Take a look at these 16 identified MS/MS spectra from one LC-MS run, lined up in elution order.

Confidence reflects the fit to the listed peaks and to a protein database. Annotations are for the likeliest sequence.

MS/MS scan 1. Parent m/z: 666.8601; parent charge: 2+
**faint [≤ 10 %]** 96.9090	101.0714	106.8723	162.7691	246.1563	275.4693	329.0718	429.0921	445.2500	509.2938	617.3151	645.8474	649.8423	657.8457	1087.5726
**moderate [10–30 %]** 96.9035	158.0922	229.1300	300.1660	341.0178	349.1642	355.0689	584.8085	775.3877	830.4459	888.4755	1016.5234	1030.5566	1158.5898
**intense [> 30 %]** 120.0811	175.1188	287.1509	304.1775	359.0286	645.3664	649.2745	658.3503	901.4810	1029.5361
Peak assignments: 101.0714 (Imm-Q), 120.0811 (Imm-F), 158.0922 (y1-NH3), 175.1188 (y1), 229.1300 (y2-NH3), 246.1563 (y2), 287.1509 (b2-NH3), 300.1660 (y3-NH3), 304.1775 (b2), 445.2500 (y4), 584.8085 (y11-NH3 2+), 617.3151 (b5), 645.3664 (y6), 657.8457 (p-H2O 2+), 658.3503 (p-NH3 2+), 775.3877 (b7), 830.4459 (y8), 888.4755 (b8), 901.4810 (y9), 1016.5234 (b9), 1029.5361 (y10), 1087.5726 (b10), 1158.5898 (b11)
Hits:
1. FRQANASLQAAR, probability 0.99
Residues whose order the peaks leave open: F1-R2

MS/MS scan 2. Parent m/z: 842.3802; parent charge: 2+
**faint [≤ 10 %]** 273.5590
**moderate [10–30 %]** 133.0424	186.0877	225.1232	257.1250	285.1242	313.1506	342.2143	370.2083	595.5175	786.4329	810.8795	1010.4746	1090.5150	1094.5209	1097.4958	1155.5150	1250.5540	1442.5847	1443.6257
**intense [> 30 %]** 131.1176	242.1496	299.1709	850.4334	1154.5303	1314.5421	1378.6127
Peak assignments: 133.0424 (Imm-C(cam)), 186.0877 (internal QG), 225.1232 (b2-NH3), 242.1496 (b2), 257.1250 (internal QGA), 299.1709 (b3), 342.2143 (a4), 370.2083 (b4), 786.4329 (y8-CH4SO), 850.4334 (y8), 1090.5150 (y11-CH4SO), 1097.4958 (y10), 1250.5540 (y12-CH4SO), 1314.5421 (y12), 1378.6127 (y14-CH4SO)
Hits:
1. LQGAC[Carbamidomethyl]GSC[Carbamidomethyl]PSSAM[Oxidation]TLK, probability 0.90
Residues whose order the peaks leave open: L1-Q2, C5-G6, S7-C8, P9-K16

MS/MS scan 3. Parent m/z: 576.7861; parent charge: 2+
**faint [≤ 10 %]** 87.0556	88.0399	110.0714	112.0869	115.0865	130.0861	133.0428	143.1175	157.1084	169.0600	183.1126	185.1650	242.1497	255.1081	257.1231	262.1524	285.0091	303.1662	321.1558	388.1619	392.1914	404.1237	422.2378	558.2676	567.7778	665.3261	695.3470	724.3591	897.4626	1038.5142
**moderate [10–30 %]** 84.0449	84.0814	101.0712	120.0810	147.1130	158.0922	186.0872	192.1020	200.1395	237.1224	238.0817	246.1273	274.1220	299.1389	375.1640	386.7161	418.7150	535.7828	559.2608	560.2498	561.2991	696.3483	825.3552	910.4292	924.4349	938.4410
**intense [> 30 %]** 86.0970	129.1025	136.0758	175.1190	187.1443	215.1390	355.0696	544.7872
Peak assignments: 84.0449 (Imm-Q-NH3), 84.0814 (Imm-K-NH3), 86.0970 (Imm-L/I), 88.0399 (Imm-D), 101.0712 (Imm-Q), 120.0810 (Imm-F), 129.1025 (y1-H2O), 130.0861 (y1-NH3), 133.0428 (Imm-C(cam)), 147.1130 (y1), 187.1443 (a2), 215.1390 (b2), 404.1237 (internal C[Carbamidomethyl]QD), 422.2378 (y3), 665.3261 (y5), 825.3552 (y6), 938.4410 (y7)
Hits:
1. TLIC[Carbamidomethyl]QDFQK, probability 0.90
Residues whose order the peaks leave open: T1-L2, Q5-D6, F7-Q8

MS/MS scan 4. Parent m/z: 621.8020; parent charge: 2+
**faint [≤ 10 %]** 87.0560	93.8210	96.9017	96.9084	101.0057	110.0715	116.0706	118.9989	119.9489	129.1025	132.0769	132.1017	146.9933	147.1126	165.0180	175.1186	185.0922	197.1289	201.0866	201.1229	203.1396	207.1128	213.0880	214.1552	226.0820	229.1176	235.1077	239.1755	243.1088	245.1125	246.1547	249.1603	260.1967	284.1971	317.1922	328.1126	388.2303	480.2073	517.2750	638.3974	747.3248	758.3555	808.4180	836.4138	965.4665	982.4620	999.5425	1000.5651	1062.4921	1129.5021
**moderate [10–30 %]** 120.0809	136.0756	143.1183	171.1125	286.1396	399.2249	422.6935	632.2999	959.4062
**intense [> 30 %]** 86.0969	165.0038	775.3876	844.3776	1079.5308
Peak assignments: 86.0969 (Imm-L/I), 143.1183 (a2), 171.1125 (b2), 175.1186 (y1), 185.0922 (internal DP-CO), 201.0866 (internal EA), 201.1229 (internal ID-CO), 213.0880 (internal DP), 229.1176 (internal ID), 246.1547 (y2), 284.1971 (b3), 286.1396 (internal GID), 317.1922 (y3), 328.1126 (internal DPD), 388.2303 (y4), 399.2249 (b4), 422.6935 (y8 2+), 480.2073 (y9 2+), 517.2750 (y5), 632.2999 (y6), 747.3248 (y7), 844.3776 (y8), 959.4062 (y9), 1129.5021 (y11)
Hits:
1. LGIDPDDEAAAR, probability 0.99
Residues whose order the peaks leave open: none

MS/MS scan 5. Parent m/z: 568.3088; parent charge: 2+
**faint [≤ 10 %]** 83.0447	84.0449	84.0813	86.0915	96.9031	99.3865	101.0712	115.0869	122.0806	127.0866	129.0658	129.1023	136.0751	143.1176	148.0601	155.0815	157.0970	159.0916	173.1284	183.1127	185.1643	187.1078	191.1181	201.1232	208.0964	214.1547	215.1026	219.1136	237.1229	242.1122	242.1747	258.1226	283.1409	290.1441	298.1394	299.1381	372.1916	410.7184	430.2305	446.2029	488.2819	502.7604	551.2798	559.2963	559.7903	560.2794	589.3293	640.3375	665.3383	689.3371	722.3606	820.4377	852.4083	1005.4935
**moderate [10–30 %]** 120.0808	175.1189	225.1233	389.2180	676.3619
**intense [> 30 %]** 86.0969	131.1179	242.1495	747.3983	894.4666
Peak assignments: 84.0449 (Imm-Q-NH3), 86.0969 (Imm-L/I), 101.0712 (Imm-Q), 120.0808 (Imm-F), 173.1284 (internal TV-CO), 175.1189 (y1), 183.1127 (internal TV-H2O), 187.1078 (internal VD-CO), 191.1181 (internal FA-CO), 201.1232 (internal TV), 214.1547 (a2), 215.1026 (internal VD), 219.1136 (internal FA), 225.1233 (b2-NH3), 242.1495 (b2), 290.1441 (y2), 372.1916 (b3-NH3), 389.2180 (b3), 488.2819 (y4), 502.7604 (y9-H2O 2+), 559.7903 (p-NH3 2+), 589.3293 (y5), 676.3619 (y6), 747.3983 (b7), 894.4666 (y8), 1005.4935 (y9-NH3)
Hits:
1. LQFASTVVDR, probability 0.99
Residues whose order the peaks leave open: L1-Q2

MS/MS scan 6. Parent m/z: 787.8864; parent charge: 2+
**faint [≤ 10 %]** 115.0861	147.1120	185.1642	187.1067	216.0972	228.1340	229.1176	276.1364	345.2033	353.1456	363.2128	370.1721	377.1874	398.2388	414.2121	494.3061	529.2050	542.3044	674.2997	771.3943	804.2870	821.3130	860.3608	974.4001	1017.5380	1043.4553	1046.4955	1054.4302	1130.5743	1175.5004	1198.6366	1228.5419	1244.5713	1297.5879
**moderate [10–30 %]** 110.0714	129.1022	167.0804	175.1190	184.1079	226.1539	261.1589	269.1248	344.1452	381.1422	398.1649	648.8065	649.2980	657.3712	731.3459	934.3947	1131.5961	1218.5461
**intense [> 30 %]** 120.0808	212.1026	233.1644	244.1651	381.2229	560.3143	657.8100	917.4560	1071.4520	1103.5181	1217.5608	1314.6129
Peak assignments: 110.0714 (Imm-H), 120.0808 (Imm-F), 129.1022 (y1-H2O), 147.1120 (y1), 184.1079 (internal PN-CO), 212.1026 (internal PN), 226.1539 (y2-H2O), 233.1644 (a2), 244.1651 (y2), 261.1589 (b2), 269.1248 (internal PNG), 363.2128 (y3-H2O), 381.2229 (y3), 398.1649 (internal PNGE), 414.2121 (internal YLH), 494.3061 (y4), 529.2050 (internal PNGEM), 648.8065 (y11-H2O 2+), 649.2980 (y11-NH3 2+), 657.3712 (y5), 657.8100 (y11 2+), 731.3459 (y12 2+), 917.4560 (y7), 1046.4955 (y8), 1103.5181 (y9), 1217.5608 (y10), 1297.5879 (y11-NH3), 1314.6129 (y11)
Hits:
1. IFPNGEMEYLHPK, probability 0.99
Residues whose order the peaks leave open: M7-E8

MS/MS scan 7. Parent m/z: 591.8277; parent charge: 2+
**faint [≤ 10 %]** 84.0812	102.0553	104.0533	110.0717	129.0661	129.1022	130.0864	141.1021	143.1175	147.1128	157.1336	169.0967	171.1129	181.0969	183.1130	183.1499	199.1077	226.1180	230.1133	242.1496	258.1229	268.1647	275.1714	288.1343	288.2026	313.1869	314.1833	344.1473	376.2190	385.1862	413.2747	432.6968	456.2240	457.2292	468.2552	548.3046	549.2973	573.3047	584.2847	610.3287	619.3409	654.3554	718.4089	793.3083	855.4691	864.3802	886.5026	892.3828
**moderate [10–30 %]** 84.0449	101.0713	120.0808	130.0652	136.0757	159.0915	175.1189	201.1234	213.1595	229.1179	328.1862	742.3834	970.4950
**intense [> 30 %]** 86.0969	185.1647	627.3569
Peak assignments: 84.0449 (Imm-Q-NH3), 86.0969 (Imm-L/I), 101.0713 (Imm-Q), 175.1189 (y1), 185.1647 (a2), 201.1234 (internal LD-CO), 213.1595 (b2), 226.1180 (internal PQ), 229.1179 (internal LD), 288.2026 (y2), 314.1833 (y5 2+), 328.1862 (b3), 344.1473 (internal DLD), 457.2292 (internal LDLD), 610.3287 (y5-NH3), 627.3569 (y5), 742.3834 (y6), 855.4691 (y7), 970.4950 (y8)
Hits:
1. VLDLDPQNLR, probability 0.99
Residues whose order the peaks leave open: V1-L2, P6-N8

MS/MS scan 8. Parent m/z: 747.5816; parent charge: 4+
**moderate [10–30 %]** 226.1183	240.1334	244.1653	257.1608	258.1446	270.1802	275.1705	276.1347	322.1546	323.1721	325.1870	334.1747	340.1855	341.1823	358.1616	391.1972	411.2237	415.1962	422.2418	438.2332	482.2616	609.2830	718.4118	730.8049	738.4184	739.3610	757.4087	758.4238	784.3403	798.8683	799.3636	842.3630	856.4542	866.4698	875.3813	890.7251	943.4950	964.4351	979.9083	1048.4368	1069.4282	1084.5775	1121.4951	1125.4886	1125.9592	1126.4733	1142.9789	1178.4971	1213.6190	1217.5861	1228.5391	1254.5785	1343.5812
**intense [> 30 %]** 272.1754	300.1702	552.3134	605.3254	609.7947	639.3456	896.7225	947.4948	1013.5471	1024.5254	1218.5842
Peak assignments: 257.1608 (y2-H2O), 258.1446 (y2-NH3), 272.1754 (a2), 275.1705 (y2), 300.1702 (b2), 334.1747 (internal YGI), 391.1972 (internal NLY), 438.2332 (y3), 784.3403 (y13 2+), 842.3630 (y22 3+), 896.7225 (y23 3+), 979.9083 (y16 2+), 1048.4368 (y17 2+), 1228.5391 (y10), 1343.5812 (y11)
Hits:
1. IWYGIATSHDFESHDGM[Oxidation]TEENLYQK, probability 0.90
Residues whose order the peaks leave open: I1-W2, G4-S8, D10-E12, S13-H14, G16-L22, Q24-K25

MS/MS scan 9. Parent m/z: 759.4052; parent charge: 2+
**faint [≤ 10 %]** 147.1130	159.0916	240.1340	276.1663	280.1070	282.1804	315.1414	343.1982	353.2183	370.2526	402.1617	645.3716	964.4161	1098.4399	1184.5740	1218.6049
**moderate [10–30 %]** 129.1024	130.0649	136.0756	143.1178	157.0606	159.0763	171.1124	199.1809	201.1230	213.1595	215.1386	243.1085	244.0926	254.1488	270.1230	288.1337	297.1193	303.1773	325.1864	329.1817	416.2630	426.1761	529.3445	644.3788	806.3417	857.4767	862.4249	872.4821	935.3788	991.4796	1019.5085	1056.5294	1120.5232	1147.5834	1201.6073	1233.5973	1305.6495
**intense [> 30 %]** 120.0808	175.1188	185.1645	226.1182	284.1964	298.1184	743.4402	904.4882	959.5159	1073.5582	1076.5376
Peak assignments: 120.0808 (Imm-F), 175.1188 (y1), 185.1645 (a2), 213.1595 (b2), 244.0926 (internal AGD), 282.1804 (b3-H2O), 343.1982 (internal LSAA), 353.2183 (b4-H2O), 904.4882 (y8), 1019.5085 (y9), 1076.5376 (y10), 1147.5834 (y11), 1218.6049 (y12), 1305.6495 (y13)
Hits:
1. VLSAAGDPETAAFIR, probability 0.99
Residues whose order the peaks leave open: V1-L2, P8-I14

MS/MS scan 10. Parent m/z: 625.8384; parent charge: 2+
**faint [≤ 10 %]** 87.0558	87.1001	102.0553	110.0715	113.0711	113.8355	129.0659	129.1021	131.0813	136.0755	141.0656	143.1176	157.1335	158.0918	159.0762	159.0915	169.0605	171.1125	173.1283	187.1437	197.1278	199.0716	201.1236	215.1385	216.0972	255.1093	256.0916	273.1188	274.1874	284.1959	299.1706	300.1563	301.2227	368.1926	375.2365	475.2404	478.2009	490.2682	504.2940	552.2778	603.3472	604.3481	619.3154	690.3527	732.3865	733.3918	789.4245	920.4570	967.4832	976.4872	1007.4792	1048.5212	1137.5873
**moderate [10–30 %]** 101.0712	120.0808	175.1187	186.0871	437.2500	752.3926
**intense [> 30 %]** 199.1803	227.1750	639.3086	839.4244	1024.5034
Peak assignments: 101.0712 (Imm-Q), 136.0755 (Imm-Y), 143.1176 (internal LG-CO), 158.0918 (y1-NH3), 171.1125 (internal LG), 173.1283 (internal SL-CO), 175.1187 (y1), 186.0871 (internal GQ), 199.1803 (a2), 201.1236 (internal SL), 216.0972 (internal QS), 227.1750 (b2), 255.1093 (internal GQS-H2O), 273.1188 (internal GQS), 274.1874 (y2), 284.1959 (b3), 299.1706 (internal LGQ), 437.2500 (y3), 475.2404 (y8-H2O 2+), 552.2778 (y4), 639.3086 (y5), 752.3926 (y6), 839.4244 (y7), 967.4832 (y8), 1007.4792 (y9-NH3), 1024.5034 (y9), 1137.5873 (y10)
Hits:
1. LLGQSLSDYVR, probability 0.99
Residues whose order the peaks leave open: none

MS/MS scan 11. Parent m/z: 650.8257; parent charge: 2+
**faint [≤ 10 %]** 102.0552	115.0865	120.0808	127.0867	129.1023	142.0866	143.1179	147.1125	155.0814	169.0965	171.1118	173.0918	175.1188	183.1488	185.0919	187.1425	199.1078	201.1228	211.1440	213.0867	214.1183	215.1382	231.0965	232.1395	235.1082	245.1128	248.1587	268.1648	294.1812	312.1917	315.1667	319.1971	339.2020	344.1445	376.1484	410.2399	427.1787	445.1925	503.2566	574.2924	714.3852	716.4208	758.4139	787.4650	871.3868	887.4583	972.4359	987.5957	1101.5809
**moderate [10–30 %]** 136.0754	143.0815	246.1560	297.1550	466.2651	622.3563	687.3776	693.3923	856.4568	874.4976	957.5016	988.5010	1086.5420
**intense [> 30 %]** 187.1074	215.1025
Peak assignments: 102.0552 (Imm-E), 120.0808 (Imm-F), 129.1023 (y1-H2O), 136.0754 (Imm-Y), 147.1125 (y1), 155.0814 (internal AT-H2O), 173.0918 (internal AT), 187.1074 (a2), 213.0867 (internal ET-H2O), 215.1025 (b2), 231.0965 (internal ET), 235.1082 (internal YA), 248.1587 (y2), 319.1971 (y3), 344.1445 (b3), 427.1787 (b4-H2O), 445.1925 (b4), 466.2651 (y4), 622.3563 (y6), 693.3923 (y7), 856.4568 (y8), 957.5016 (y9), 1086.5420 (y10)
Hits:
1. DVETYAGVFATK, probability 0.99
Residues whose order the peaks leave open: D1-V2, G7-V8
Apparently also in the isolation window: AAATISANAATIVK (2+), giving 143.0815 (b2), 214.1183 (b3), 315.1667 (b4), 787.4650 (y8), 874.4976 (y9)

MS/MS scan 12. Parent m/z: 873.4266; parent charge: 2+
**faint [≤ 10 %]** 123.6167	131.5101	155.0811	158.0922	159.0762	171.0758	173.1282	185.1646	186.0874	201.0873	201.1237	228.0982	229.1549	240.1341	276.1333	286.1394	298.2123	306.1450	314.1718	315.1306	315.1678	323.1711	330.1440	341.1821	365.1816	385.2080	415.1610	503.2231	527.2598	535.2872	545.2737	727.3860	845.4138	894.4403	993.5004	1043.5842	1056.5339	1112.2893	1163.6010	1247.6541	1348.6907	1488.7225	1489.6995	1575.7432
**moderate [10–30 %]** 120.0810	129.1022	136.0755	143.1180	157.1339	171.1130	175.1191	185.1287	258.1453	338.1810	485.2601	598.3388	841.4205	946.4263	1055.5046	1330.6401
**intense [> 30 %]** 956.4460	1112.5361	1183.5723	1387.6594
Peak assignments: 120.0810 (Imm-F), 136.0755 (Imm-Y), 143.1180 (a2), 158.0922 (y1-NH3), 159.0762 (internal TG), 171.1130 (b2), 173.1282 (internal LS-CO), 175.1191 (y1), 201.1237 (internal LS), 240.1341 (b3-H2O), 258.1453 (b3), 276.1333 (internal GFA), 306.1450 (internal TGF), 338.1810 (y2), 341.1821 (b4-H2O), 545.2737 (b6-H2O), 598.3388 (y4), 727.3860 (y5), 841.4205 (y6), 956.4460 (y7), 1055.5046 (y8), 1112.5361 (y9), 1183.5723 (y10), 1330.6401 (y11), 1387.6594 (y12), 1488.7225 (y13), 1575.7432 (y14)
Hits:
1. GLSTGFAGVDNELFYR, probability 0.99
Residues whose order the peaks leave open: G1-L2, L13-F14

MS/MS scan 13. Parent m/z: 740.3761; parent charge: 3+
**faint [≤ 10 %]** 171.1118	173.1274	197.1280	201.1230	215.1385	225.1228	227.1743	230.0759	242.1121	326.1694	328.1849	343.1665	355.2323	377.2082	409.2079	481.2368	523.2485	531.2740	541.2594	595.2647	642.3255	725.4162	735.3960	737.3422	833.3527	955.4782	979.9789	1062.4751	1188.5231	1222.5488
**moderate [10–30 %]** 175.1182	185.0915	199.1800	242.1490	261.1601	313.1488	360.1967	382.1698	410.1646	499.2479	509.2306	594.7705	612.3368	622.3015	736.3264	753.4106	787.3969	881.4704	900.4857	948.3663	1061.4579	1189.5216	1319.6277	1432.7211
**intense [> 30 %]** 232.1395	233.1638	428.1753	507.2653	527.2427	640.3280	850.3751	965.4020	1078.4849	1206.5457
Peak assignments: 175.1182 (y1), 185.0915 (internal PS), 199.1800 (internal LI-CO), 227.1743 (internal LI), 230.0759 (internal DN), 232.1395 (y2), 233.1638 (a2), 242.1121 (internal PSG), 242.1490 (internal IQ), 261.1601 (b2), 313.1488 (internal PSGA), 328.1849 (internal DVL), 343.1665 (y3-NH3), 355.2323 (internal LIQ), 360.1967 (y3), 428.1753 (internal PSGAD), 507.2653 (y4), 527.2427 (internal PSGADV), 594.7705 (y10-H2O 2+), 595.2647 (y10-NH3 2+), 736.3264 (y6), 787.3969 (b8), 833.3527 (y7-NH3), 850.3751 (y7), 900.4857 (b9), 948.3663 (y8-NH3), 965.4020 (y8), 979.9789 (y18 2+), 1061.4579 (y9-NH3), 1078.4849 (y9), 1188.5231 (y10-H2O), 1189.5216 (y10-NH3), 1206.5457 (y10), 1319.6277 (y11), 1432.7211 (y12)
Hits:
1. FIPSGADVLIQLDNNDFQGR, probability 0.99
Residues whose order the peaks leave open: F1-I2, P3-V8, N15-D16

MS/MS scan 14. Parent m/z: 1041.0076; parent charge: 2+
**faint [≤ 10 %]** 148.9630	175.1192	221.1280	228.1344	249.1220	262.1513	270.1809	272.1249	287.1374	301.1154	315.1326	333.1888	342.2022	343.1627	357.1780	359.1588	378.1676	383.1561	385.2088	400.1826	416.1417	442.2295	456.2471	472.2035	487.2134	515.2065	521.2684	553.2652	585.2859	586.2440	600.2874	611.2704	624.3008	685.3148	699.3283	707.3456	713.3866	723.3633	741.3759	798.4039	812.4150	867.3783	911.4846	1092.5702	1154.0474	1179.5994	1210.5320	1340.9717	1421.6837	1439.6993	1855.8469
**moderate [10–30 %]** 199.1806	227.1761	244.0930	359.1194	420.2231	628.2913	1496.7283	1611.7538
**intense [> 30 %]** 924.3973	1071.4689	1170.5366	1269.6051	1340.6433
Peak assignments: 175.1192 (y1), 199.1806 (a2), 227.1761 (b2), 228.1344 (internal GVA), 244.0930 (internal DQ), 262.1513 (y2), 270.1809 (internal VAV), 272.1249 (internal DGV), 301.1154 (internal QDG), 333.1888 (y3), 342.2022 (b3), 343.1627 (internal DGVA), 357.1780 (internal IDQ), 359.1194 (internal DQD), 400.1826 (internal QDGV), 416.1417 (internal DQDG), 420.2231 (y4), 472.2035 (internal IDQD), 521.2684 (y5), 585.2859 (b5), 624.3008 (b6-H2O), 707.3456 (y6), 713.3866 (a7), 723.3633 (b7-H2O), 741.3759 (b7), 812.4150 (b8), 867.3783 (y7), 911.4846 (b9), 924.3973 (y8), 1071.4689 (y9), 1170.5366 (y10), 1269.6051 (y11), 1340.6433 (y12), 1439.6993 (y13), 1496.7283 (y14), 1611.7538 (y15)
Hits:
1. LIDQDGVAVVFGC[Carbamidomethyl]WTSASR, probability 0.99
Residues whose order the peaks leave open: none

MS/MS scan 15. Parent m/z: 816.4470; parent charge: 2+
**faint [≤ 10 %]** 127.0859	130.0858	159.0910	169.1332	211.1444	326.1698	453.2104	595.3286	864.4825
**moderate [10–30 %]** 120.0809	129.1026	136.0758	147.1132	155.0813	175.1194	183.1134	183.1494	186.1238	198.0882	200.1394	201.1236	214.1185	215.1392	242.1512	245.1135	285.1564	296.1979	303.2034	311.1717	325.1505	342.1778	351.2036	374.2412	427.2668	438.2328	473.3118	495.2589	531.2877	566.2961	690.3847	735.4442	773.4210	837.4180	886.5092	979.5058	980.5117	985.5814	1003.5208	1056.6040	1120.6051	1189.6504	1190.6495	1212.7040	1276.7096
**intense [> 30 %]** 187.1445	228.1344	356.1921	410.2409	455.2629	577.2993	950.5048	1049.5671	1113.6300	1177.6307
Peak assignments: 120.0809 (Imm-F), 129.1026 (y1-H2O), 130.0858 (y1-NH3), 147.1132 (y1), 183.1494 (internal LP-CO), 186.1238 (internal NV-CO), 200.1394 (internal LN-CO), 211.1444 (internal LP), 214.1185 (internal NV), 228.1344 (internal LN), 242.1512 (b3), 285.1564 (internal GLN), 342.1778 (internal NVGA), 351.2036 (y3), 356.1921 (b4), 427.2668 (a5), 438.2328 (b5-NH3), 455.2629 (b5), 495.2589 (b6-NH3), 566.2961 (b7-NH3), 577.2993 (y5), 690.3847 (y6), 773.4210 (y7-CH4SO), 837.4180 (y7), 886.5092 (y8-CH4SO), 950.5048 (y8), 1049.5671 (y9), 1113.6300 (y11-CH4SO), 1120.6051 (y10), 1177.6307 (y11), 1212.7040 (y12-CH4SO), 1276.7096 (y12)
Hits:
1. AGLNVGAVLM[Oxidation]LPEGFK, probability 0.99
Residues whose order the peaks leave open: A1-L3, P12-E13, G14-F15

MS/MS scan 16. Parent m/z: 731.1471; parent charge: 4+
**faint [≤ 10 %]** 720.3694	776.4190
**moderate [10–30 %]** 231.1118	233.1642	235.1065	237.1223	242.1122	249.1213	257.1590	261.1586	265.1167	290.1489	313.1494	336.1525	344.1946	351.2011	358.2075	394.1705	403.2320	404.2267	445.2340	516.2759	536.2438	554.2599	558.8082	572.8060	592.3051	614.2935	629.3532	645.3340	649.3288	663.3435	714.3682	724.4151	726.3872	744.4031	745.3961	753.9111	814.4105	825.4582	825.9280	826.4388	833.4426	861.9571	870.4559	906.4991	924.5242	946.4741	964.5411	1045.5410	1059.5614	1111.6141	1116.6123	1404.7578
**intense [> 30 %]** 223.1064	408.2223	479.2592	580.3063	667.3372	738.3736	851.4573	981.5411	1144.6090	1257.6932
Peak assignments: 223.1064 (y2), 231.1118 (internal FT-H2O), 233.1642 (internal IF-CO), 235.1065 (internal YA), 237.1223 (internal TY-CO), 249.1213 (internal FT), 257.1590 (internal AGK), 261.1586 (internal IF), 265.1167 (internal TY), 290.1489 (internal AAF), 336.1525 (internal TYA), 351.2011 (y3), 358.2075 (internal TAGK), 403.2320 (internal AAFL), 404.2267 (b8-H2O 2+), 408.2223 (y4), 479.2592 (y5), 572.8060 (b11 2+), 580.3063 (y6), 629.3532 (b12 2+), 649.3288 (y7-H2O), 667.3372 (y7), 720.3694 (y8-H2O), 724.4151 (b7), 738.3736 (y8), 744.4031 (b14-H2O 2+), 825.4582 (b8), 825.9280 (b15-H2O 2+), 833.4426 (y9-H2O), 851.4573 (y9), 870.4559 (b16 2+), 924.5242 (b9), 964.5411 (y10), 981.5411 (b10), 1111.6141 (y11), 1116.6123 (a11), 1144.6090 (b11), 1257.6932 (b12), 1404.7578 (b13)
Hits:
1. VVGLAHFTVGYIFTYAAFLIASTAGKFG, probability 0.99
Residues whose order the peaks leave open: V1-F7, T14-A16, F27-G28

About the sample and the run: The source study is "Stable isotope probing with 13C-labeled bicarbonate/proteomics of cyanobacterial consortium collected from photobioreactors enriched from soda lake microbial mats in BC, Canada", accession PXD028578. The sample originates from Phormidium sp. OSCR. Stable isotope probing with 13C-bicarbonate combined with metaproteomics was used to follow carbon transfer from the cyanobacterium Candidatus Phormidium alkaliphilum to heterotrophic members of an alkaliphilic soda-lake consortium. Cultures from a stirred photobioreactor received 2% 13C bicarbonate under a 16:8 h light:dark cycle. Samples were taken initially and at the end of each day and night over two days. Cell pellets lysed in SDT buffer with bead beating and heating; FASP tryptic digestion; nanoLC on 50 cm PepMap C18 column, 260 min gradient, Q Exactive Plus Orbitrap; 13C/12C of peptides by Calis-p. Sample details: material: cell pellet; treatment: 13C-bicarbonate (2% 13C); setting: stirred photobioreactor, 16:8 h light:dark. The protease here was trypsin. Method used for fragmentation: HCD.